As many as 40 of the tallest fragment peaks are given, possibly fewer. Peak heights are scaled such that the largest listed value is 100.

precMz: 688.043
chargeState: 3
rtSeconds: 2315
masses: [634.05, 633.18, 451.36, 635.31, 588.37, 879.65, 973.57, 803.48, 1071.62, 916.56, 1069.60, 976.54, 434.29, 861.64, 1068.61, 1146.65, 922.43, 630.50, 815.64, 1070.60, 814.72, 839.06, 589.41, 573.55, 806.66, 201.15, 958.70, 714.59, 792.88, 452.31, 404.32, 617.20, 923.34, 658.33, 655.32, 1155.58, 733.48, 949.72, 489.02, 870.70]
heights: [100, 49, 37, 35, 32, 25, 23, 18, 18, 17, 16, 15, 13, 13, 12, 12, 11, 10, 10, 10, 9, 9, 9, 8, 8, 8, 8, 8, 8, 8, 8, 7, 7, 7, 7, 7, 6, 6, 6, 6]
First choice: [iTRAQ8plex]-ESNPALGIDC[Carbamidomethyl]LHK[iTRAQ8plex] 99%
Mods: an iTRAQ 8-plex tag on the N-terminus, carbamidomethylation on C10 and an iTRAQ 8-plex tag on K13 | Elemental formula: C75[13C]14H148N24[15N]2O27S | Theoretical neutral mass: 2061.1138 Da | Protein: T-complex protein 1 subunit epsilon (Cct5, Q68FQ0) | Position in protein: 484-496 | Observed mass: 2061.107 Da
Fragment ions:
  451.36 y1
  635.31 b3
  588.37 y2
  973.57 b7
  803.48 b5
  1071.62 y6-H2O
  916.56 b6
  1069.60 b8-NH3
  976.54 y5
  434.29 b1
  861.64 y4
  1068.61 b8-H2O
  1146.65 y7
  630.50 y8(2+)
  1070.60 b8-NH3 13C
  589.41 y2 13C
  806.66 b12(2+)
  714.59 y10(2+)
  452.31 y1 13C
  489.02 y5(2+)

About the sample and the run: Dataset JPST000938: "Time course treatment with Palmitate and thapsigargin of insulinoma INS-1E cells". The sample is from Rattus rattus. Sample conditions: material: INS-1E insulinoma cells; strain: INS-1E. The digestion used trypsin. These are CID spectra acquired on LTQ Orbitrap Velos. MS2 resolution: low (0.5 m/z tolerance).